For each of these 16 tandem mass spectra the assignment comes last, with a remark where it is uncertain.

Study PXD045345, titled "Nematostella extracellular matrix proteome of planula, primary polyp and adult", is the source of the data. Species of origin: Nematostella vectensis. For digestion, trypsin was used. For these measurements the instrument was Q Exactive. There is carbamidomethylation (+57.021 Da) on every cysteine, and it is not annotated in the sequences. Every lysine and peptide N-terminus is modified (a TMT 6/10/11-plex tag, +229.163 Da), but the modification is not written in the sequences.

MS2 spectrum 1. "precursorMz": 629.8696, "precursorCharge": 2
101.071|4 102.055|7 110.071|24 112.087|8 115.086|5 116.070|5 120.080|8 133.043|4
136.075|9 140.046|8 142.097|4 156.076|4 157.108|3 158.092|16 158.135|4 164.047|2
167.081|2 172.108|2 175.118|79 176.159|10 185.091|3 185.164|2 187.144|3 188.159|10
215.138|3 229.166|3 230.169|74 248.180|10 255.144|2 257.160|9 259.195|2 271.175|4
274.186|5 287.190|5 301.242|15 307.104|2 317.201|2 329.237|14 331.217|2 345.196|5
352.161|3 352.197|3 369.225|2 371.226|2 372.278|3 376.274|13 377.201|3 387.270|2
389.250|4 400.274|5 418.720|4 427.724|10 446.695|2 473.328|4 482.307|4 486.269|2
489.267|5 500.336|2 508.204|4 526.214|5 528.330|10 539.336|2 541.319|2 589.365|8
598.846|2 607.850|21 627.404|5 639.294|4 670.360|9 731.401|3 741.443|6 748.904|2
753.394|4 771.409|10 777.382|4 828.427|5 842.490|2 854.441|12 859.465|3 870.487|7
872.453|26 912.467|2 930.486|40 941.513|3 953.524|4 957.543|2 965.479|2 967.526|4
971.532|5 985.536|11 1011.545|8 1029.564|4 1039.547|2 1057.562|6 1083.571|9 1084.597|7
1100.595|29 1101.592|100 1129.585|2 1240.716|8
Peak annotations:
- 175.118: y(1)
- 389.250: y(3)
- 731.401: y(6)
- 859.465: y(7)
- 287.190: b(1)
- 400.274: b(2)
- 528.330: b(3)
- 627.404: b(4)
- 741.443: b(5)
- 870.487: b(6)
- 971.532: b(7)
- 157.108: y(1)-H2O
- 158.092: y(1)-NH3
- 271.175: y(2)-NH3
- 953.524: b(7)-H2O
- 259.195: a(1)
- 372.278: a(2)
- 500.336: a(3)
- 842.490: a(6)
- 101.071: imm(Q)
- 102.055: imm(E)
- 112.087: imm(R-NH3)
- 230.169: tag ion
Top hit: GLQVNETLR [fairly high]

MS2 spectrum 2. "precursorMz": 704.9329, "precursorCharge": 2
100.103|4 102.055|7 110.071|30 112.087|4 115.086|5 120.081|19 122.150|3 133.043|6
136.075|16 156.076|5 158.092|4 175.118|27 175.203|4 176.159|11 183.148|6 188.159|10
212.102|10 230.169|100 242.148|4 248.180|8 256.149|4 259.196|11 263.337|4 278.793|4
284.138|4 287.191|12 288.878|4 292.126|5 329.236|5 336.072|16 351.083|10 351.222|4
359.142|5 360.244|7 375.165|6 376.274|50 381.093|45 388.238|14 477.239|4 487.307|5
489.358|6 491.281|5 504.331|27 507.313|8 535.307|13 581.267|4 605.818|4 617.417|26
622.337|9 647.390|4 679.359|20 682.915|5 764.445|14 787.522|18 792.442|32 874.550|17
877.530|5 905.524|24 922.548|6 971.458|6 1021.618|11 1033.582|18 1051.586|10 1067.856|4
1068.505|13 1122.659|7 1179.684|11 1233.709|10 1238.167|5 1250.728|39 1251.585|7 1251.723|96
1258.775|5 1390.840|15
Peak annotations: none made
Top hit: not identified

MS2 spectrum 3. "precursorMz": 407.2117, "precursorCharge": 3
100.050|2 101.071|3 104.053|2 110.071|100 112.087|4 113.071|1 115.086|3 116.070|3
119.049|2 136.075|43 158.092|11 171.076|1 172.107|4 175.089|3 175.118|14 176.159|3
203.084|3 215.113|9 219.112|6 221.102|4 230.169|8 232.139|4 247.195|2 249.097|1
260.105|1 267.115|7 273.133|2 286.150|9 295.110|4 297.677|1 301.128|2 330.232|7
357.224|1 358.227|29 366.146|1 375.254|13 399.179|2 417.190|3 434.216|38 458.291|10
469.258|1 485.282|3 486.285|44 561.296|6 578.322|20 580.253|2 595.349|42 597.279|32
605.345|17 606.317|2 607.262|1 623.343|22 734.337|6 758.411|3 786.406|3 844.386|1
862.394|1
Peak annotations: none made
Top hit: unassigned

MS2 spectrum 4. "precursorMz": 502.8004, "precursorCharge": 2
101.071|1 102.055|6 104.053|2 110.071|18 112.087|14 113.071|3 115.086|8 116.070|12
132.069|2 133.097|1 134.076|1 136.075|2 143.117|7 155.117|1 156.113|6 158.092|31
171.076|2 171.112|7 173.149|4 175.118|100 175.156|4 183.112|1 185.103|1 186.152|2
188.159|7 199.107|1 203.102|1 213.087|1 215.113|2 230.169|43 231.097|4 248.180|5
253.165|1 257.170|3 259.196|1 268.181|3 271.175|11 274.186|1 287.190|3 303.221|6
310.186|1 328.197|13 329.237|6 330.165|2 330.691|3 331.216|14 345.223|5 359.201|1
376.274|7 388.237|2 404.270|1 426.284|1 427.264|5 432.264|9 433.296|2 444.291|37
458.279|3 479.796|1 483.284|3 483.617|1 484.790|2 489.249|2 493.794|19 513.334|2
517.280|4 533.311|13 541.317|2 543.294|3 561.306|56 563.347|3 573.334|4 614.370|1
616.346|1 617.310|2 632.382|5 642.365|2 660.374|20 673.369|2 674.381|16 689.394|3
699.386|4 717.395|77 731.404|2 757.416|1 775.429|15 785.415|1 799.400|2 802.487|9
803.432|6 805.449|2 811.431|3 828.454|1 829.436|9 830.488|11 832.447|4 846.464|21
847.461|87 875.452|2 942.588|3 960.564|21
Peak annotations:
- 175.118: y(1)
- 345.223: y(3)
- 444.291: y(4)
- 573.334: y(5)
- 674.381: y(6)
- 331.216: b(1)
- 432.264: b(2)
- 561.306: b(3)
- 660.374: b(4)
- 717.395: b(5)
- 158.092: y(1)-NH3
- 271.175: y(2)-NH3
- 328.197: y(3)-NH3
- 427.264: y(4)-NH3
- 543.294: b(3)-H2O
- 642.365: b(4)-H2O
- 699.386: b(5)-H2O
- 303.221: a(1)
- 404.270: a(2)
- 533.311: a(3)
- 632.382: a(4)
- 493.794: parent-H2O^2+
- 143.117: internal-GL-CO
- 171.112: internal-GL
- 203.102: internal-TE-CO
- 213.087: internal-TE-H2O
- 231.097: internal-TE
- 330.165: internal-TEV
- 102.055: imm(E)
- 112.087: imm(R-NH3)
- 230.169: tag ion
Top hit: TTEVGLR [fairly high]

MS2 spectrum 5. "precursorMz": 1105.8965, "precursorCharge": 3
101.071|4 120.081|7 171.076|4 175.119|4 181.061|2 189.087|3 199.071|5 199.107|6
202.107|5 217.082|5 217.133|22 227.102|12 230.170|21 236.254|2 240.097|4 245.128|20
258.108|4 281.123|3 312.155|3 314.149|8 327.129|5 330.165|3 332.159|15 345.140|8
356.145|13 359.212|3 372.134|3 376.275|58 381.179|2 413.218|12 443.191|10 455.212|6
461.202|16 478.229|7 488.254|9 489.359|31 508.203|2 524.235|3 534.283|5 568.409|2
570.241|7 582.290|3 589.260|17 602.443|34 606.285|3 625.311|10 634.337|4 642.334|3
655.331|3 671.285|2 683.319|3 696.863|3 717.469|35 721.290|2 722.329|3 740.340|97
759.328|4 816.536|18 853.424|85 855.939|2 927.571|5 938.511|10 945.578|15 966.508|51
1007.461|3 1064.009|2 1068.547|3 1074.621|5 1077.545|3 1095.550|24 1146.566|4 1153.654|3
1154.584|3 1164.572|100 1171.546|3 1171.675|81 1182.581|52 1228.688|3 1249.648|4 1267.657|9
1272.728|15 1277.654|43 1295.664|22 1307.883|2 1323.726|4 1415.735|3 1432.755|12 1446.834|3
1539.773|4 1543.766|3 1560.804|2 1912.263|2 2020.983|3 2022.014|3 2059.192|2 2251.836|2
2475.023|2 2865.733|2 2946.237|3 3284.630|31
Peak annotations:
- 376.275: y(1)
- 489.359: y(2)
- 602.443: y(3)
- 717.469: y(4)
- 816.536: y(5)
- 945.578: y(6)
- 1074.621: y(7)
- 1171.675: y(8)
- 1272.728: y(9)
- 1432.755: y(10)
- 1560.804: y(11)
- 359.212: b(1)
- 488.254: b(2)
- 625.311: b(3)
- 740.340: b(4)
- 853.424: b(5)
- 966.508: b(6)
- 1095.550: b(7)
- 1182.581: b(8)
- 1295.664: b(9)
- 696.863: b(10)^2+
- 1539.773: b(11)
- 927.571: y(6)-H2O
- 1153.654: y(8)-H2O
- 1415.735: y(10)-NH3
- 722.329: b(4)-H2O
- 1077.545: b(7)-H2O
- 1164.572: b(8)-H2O
- 1277.654: b(9)-H2O
- 938.511: a(6)
- 1154.584: a(8)
- 189.087: internal-ES-CO
- 199.071: internal-ES-H2O
- 199.107: internal-TP
- 217.082: internal-ES
- 217.133: internal-PF-CO
- 227.102: internal-PE
- 240.097: internal-EQ-H2O
- 245.128: internal-PF
- 258.108: internal-EQ
- 312.155: internal-LES-H2O
- 314.149: internal-PFS-H2O
- 327.129: internal-SEQ-H2O
- 330.165: internal-LES
- 332.159: internal-PFS
- 345.140: internal-SEQ
- 356.145: internal-PEE
- 455.212: internal-PEEV
- 461.202: internal-PFSE
- 570.241: internal-PEEVD
- 589.260: internal-PFSEQ
- 683.319: internal-PEEVDL
- 101.071: imm(Q)
- 120.081: imm(F)
- 230.170: tag ion
Top hit: EEHDLLESLPFSEQCTPEEVDLLK [high]

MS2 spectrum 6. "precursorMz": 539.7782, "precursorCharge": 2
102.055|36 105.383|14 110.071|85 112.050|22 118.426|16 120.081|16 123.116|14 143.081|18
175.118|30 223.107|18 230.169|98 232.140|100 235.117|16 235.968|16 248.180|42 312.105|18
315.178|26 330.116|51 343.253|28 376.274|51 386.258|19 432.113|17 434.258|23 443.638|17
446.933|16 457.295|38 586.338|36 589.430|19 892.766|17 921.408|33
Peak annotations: none made
Top hit: no peptide assigned

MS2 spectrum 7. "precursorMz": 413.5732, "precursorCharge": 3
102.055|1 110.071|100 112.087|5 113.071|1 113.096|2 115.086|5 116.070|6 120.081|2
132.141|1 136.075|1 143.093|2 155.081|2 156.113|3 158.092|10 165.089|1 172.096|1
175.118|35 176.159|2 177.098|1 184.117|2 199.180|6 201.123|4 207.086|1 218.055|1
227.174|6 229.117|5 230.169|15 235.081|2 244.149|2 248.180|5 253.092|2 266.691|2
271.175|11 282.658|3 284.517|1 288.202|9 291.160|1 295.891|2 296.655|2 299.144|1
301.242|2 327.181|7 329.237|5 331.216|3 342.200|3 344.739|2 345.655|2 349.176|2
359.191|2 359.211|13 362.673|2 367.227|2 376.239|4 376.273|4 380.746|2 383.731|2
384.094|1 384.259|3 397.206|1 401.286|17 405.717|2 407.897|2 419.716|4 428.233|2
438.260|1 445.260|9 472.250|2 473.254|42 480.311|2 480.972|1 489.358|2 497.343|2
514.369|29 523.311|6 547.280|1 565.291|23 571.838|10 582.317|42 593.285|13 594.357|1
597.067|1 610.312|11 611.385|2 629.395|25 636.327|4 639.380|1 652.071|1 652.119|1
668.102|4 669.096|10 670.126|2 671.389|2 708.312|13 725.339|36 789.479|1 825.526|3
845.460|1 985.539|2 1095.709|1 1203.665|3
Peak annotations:
- 175.118: y(1)
- 288.202: y(2)
- 401.286: y(3)
- 514.369: y(4)
- 629.395: y(5)
- 383.731: y(6)^2+
- 359.211: b(1)
- 473.254: b(2)
- 610.312: b(3)
- 725.339: b(4)
- 419.716: b(5)^2+
- 158.092: y(1)-NH3
- 271.175: y(2)-NH3
- 384.259: y(3)-NH3
- 497.343: y(4)-NH3
- 611.385: y(5)-H2O
- 593.285: b(3)-NH3
- 296.655: b(3)-H2O^2+
- 708.312: b(4)-NH3
- 331.216: a(1)
- 445.260: a(2)
- 582.317: a(3)
- 407.897: parent-NH3^3+
- 199.180: internal-LL-CO
- 201.123: internal-DL-CO
- 227.174: internal-LL
- 229.117: internal-DL
- 253.092: internal-HD
- 342.200: internal-DLL
- 102.055: imm(E)
- 110.071: imm(H)
- 112.087: imm(R-NH3)
- 230.169: tag ion
Top hit: ENHDLLLR [fairly high]

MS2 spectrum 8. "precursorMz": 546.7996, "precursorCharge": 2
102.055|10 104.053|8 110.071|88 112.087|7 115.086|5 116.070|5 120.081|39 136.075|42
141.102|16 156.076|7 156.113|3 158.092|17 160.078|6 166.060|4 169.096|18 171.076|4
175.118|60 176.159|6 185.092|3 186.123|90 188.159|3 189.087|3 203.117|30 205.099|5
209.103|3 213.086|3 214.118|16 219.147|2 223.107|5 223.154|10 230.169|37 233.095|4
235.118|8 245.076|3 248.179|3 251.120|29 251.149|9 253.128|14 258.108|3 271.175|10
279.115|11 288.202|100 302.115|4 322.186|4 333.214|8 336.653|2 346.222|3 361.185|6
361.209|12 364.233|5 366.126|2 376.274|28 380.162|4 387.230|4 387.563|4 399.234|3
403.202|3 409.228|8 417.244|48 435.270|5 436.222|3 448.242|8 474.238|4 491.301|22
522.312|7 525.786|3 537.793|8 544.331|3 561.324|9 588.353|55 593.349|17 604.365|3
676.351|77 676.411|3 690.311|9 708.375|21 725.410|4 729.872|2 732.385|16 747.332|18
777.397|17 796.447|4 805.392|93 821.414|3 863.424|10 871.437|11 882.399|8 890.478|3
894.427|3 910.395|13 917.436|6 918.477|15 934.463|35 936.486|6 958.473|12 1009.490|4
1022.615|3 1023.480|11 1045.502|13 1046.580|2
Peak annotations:
- 175.118: y(1)
- 288.202: y(2)
- 417.244: y(3)
- 448.242: b(2)
- 561.324: b(3)
- 676.351: b(4)
- 805.392: b(5)
- 918.477: b(6)
- 158.092: y(1)-NH3
- 271.175: y(2)-NH3
- 399.234: y(3)-H2O
- 777.397: a(5)
- 890.478: a(6)
- 537.793: parent-H2O^2+
- 102.055: imm(E)
- 104.053: imm(M)
- 112.087: imm(R-NH3)
- 230.169: tag ion
Top hit: SMIDELR [very low]; else MSIDELR [very low]
These differ by one swap of neighbours.

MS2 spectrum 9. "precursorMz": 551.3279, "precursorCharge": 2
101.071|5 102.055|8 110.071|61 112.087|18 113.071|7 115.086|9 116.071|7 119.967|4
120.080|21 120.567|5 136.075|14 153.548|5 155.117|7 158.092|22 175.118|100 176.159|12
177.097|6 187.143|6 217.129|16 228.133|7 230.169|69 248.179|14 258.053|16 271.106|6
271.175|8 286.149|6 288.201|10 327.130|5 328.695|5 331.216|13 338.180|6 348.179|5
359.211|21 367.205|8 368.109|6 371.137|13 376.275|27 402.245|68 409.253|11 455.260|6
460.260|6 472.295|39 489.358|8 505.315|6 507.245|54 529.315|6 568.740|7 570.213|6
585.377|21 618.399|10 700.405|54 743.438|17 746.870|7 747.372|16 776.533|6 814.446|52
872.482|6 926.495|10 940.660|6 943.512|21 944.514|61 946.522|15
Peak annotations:
- 175.118: y(1)
- 288.201: y(2)
- 402.245: y(3)
- 743.438: y(6)
- 359.211: b(1)
- 472.295: b(2)
- 585.377: b(3)
- 700.405: b(4)
- 814.446: b(5)
- 158.092: y(1)-NH3
- 271.175: y(2)-NH3
- 331.216: a(1)
- 102.055: imm(E)
- 112.087: imm(R-NH3)
- 230.169: tag ion
Top hit: ELIDNLR [low]; else ELLDNLR [low]
The I/L forms fit the peaks equally well.

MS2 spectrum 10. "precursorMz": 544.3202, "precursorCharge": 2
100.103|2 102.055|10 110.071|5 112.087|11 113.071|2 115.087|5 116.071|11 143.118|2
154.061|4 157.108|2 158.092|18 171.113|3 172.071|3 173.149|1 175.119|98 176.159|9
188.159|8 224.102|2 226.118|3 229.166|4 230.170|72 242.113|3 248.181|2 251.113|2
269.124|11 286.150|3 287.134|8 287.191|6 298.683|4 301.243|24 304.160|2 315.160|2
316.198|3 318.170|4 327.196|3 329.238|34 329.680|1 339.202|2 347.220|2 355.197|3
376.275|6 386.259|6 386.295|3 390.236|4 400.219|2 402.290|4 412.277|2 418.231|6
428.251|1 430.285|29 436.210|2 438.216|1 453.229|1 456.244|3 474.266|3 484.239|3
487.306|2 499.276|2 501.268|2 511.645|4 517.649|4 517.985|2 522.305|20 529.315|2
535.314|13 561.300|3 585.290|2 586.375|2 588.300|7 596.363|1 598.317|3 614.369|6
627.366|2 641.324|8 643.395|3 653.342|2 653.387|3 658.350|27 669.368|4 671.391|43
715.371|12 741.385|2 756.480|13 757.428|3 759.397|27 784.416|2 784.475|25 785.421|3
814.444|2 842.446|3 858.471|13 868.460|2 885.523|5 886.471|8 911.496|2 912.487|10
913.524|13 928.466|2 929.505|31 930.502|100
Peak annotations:
- 175.119: y(1)
- 304.160: y(2)
- 474.266: y(4)
- 561.300: y(5)
- 658.350: y(6)
- 329.680: y(6)^2+
- 759.397: y(7)
- 329.238: b(1)
- 430.285: b(2)
- 614.369: b(4)
- 671.391: b(5)
- 784.475: b(6)
- 913.524: b(7)
- 157.108: y(1)-H2O
- 158.092: y(1)-NH3
- 286.150: y(2)-H2O
- 287.134: y(2)-NH3
- 400.219: y(3)-NH3
- 641.324: y(6)-NH3
- 741.385: y(7)-H2O
- 412.277: b(2)-H2O
- 596.363: b(4)-H2O
- 653.387: b(5)-H2O
- 301.243: a(1)
- 402.290: a(2)
- 586.375: a(4)
- 643.395: a(5)
- 756.480: a(6)
- 885.523: a(7)
- 535.314: parent-H2O^2+
- 143.118: internal-GL-CO
- 171.113: internal-GL
- 224.102: internal-PSG-H2O
- 242.113: internal-PSG
- 355.197: internal-PSGL
- 484.239: internal-PSGLE
- 102.055: imm(E)
- 112.087: imm(R-NH3)
- 230.170: tag ion
Top hit: VTPSGLER [fairly high]

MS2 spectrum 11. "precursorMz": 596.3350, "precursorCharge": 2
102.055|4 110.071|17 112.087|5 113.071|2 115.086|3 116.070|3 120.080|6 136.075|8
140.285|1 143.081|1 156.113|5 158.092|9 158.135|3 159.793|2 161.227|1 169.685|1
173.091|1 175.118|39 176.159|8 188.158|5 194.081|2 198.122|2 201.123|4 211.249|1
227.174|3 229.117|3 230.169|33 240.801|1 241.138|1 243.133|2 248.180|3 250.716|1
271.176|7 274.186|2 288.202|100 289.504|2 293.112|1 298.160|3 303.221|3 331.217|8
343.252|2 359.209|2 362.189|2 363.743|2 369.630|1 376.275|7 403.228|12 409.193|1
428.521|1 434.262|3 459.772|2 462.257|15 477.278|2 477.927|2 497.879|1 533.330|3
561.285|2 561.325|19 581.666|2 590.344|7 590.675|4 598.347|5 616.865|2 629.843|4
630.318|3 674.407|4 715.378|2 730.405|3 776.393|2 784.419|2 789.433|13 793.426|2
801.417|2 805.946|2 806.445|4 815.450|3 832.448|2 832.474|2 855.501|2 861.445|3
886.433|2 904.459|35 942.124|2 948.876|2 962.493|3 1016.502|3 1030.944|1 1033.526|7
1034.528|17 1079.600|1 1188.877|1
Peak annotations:
- 175.118: y(1)
- 288.202: y(2)
- 403.228: y(3)
- 730.405: y(6)
- 861.445: y(7)
- 331.217: b(1)
- 462.257: b(2)
- 561.325: b(3)
- 674.407: b(4)
- 789.433: b(5)
- 904.459: b(6)
- 158.092: y(1)-NH3
- 271.176: y(2)-NH3
- 303.221: a(1)
- 434.262: a(2)
- 533.330: a(3)
- 201.123: internal-ID-CO
- 229.117: internal-ID
- 112.087: imm(R-NH3)
- 230.169: tag ion
Top hit: TMVIDDLR [fairly high]

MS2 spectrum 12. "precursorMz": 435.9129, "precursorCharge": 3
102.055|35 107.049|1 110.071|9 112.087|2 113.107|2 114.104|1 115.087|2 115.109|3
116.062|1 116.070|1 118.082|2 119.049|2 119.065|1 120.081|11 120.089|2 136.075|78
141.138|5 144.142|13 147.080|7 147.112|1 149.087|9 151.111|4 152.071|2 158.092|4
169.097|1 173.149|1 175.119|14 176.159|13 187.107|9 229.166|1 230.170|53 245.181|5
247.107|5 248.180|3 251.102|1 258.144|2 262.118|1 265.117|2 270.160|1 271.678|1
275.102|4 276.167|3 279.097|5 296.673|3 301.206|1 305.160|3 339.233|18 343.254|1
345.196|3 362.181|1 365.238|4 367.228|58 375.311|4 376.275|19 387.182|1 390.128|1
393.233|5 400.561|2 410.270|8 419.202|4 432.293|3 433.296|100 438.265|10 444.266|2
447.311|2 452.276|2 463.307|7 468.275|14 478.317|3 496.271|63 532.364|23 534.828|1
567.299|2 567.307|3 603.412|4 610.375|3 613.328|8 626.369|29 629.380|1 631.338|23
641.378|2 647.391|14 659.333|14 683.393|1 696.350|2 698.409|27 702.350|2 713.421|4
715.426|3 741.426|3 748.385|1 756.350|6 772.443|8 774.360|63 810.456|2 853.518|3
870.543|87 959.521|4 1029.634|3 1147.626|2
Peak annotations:
- 376.275: y(1)
- 433.296: y(2)
- 532.364: y(3)
- 647.391: y(4)
- 810.456: y(5)
- 367.228: b(1)
- 496.271: b(2)
- 659.333: b(3)
- 774.360: b(4)
- 629.380: y(4)-H2O
- 756.350: b(4)-H2O
- 339.233: a(1)
- 468.275: a(2)
- 631.338: a(3)
- 251.102: internal-YD-CO
- 279.097: internal-YD
- 102.055: imm(E)
- 110.071: imm(H)
- 136.075: imm(Y)
- 230.170: tag ion
Top hit: HEYDVGK [fairly high]

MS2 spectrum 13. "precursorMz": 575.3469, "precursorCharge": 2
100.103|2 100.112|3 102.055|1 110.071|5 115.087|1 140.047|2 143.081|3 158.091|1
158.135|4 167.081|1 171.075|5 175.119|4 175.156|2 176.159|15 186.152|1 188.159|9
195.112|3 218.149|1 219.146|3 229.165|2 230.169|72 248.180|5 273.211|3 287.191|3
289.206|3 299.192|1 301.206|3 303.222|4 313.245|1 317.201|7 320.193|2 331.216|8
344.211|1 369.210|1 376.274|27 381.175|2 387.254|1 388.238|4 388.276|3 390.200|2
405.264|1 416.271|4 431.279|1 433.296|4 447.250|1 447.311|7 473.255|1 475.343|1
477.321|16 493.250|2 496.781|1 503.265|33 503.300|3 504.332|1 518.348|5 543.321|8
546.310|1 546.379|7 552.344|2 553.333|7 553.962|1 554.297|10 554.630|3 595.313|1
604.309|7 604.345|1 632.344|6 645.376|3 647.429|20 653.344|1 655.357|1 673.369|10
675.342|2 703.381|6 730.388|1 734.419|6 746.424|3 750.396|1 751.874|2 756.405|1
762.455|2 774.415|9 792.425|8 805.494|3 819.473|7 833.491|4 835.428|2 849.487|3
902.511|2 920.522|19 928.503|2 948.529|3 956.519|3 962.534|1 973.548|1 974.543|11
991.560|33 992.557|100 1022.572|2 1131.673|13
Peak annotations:
- 376.274: y(1)
- 447.311: y(2)
- 518.348: y(3)
- 734.419: y(5)
- 833.491: y(6)
- 317.201: b(1)
- 416.271: b(2)
- 503.300: b(3)
- 632.344: b(4)
- 703.381: b(5)
- 774.415: b(6)
- 756.405: b(6)-H2O
- 289.206: a(1)
- 388.276: a(2)
- 604.345: a(4)
- 746.424: a(6)
- 102.055: imm(E)
- 230.169: tag ion
Top hit: SVSEAAK [medium]

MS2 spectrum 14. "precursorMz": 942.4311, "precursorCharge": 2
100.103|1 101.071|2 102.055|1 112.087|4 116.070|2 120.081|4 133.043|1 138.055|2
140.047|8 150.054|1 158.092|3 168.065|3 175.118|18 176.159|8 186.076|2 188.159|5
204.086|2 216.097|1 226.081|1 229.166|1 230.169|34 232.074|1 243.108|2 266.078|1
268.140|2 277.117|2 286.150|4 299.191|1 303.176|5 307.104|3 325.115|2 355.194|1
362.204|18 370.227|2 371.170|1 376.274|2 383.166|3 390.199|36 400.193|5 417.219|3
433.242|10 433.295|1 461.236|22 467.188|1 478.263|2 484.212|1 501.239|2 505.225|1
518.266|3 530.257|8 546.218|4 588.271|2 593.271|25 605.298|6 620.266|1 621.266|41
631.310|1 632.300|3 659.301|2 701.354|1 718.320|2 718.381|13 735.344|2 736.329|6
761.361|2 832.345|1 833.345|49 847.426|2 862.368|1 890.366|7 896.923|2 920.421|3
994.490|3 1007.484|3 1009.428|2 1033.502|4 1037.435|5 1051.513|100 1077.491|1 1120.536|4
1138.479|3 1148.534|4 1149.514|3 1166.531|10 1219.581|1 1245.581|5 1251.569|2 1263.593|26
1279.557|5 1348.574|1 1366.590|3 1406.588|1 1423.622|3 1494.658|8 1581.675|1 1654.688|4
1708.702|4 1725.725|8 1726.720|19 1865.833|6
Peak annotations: none made
Top hit: no reliable match

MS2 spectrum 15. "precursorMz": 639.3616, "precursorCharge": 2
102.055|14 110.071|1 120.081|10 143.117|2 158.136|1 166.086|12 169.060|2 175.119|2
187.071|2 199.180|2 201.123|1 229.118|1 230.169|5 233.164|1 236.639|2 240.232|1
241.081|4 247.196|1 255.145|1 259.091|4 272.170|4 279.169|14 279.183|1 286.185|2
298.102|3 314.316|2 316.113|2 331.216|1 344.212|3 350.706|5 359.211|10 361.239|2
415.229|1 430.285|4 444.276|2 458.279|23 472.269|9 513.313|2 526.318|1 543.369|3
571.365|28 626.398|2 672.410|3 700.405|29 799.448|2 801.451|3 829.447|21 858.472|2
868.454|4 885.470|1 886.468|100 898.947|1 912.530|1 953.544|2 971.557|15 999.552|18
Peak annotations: none made
Top hit: unassigned

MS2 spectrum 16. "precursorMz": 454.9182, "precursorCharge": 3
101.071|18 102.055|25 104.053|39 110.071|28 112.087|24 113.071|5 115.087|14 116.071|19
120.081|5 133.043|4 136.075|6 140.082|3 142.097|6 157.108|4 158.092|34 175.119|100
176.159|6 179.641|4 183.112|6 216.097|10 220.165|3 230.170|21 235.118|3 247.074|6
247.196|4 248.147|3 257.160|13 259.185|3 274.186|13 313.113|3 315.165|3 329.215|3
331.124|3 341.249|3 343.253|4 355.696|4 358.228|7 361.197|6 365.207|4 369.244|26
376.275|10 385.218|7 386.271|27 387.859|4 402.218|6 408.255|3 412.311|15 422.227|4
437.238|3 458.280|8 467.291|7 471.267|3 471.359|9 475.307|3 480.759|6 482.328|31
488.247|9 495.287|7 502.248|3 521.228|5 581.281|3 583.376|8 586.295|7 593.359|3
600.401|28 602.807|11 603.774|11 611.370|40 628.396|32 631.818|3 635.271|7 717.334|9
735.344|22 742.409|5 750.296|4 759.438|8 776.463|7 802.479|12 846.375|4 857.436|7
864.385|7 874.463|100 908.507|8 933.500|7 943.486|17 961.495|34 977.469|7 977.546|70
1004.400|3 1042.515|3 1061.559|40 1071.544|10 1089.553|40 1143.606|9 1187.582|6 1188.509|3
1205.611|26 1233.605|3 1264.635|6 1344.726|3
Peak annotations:
- 175.119: y(1)
- 274.186: y(2)
- 735.344: y(6)
- 864.385: y(7)
- 977.469: y(8)
- 386.271: b(1)
- 628.396: b(3)
- 759.438: b(4)
- 874.463: b(5)
- 961.495: b(6)
- 1089.553: b(7)
- 157.108: y(1)-H2O
- 158.092: y(1)-NH3
- 257.160: y(2)-NH3
- 385.218: y(3)-NH3
- 471.267: y(4)-H2O
- 586.295: y(5)-H2O
- 717.334: y(6)-H2O
- 846.375: y(7)-H2O
- 482.328: b(2)-NH3
- 611.370: b(3)-NH3
- 742.409: b(4)-NH3
- 857.436: b(5)-NH3
- 943.486: b(6)-H2O
- 1071.544: b(7)-H2O
- 471.359: a(2)
- 600.401: a(3)
- 933.500: a(6)
- 1061.559: a(7)
- 216.097: internal-SQ
- 247.074: internal-MD
- 313.113: internal-DSQ-H2O
- 315.165: internal-SQV
- 331.124: internal-DSQ
- 101.071: imm(Q)
- 102.055: imm(E)
- 104.053: imm(M)
- 112.087: imm(R-NH3)
- 230.170: tag ion
Top hit: RLEMDSQVR [high]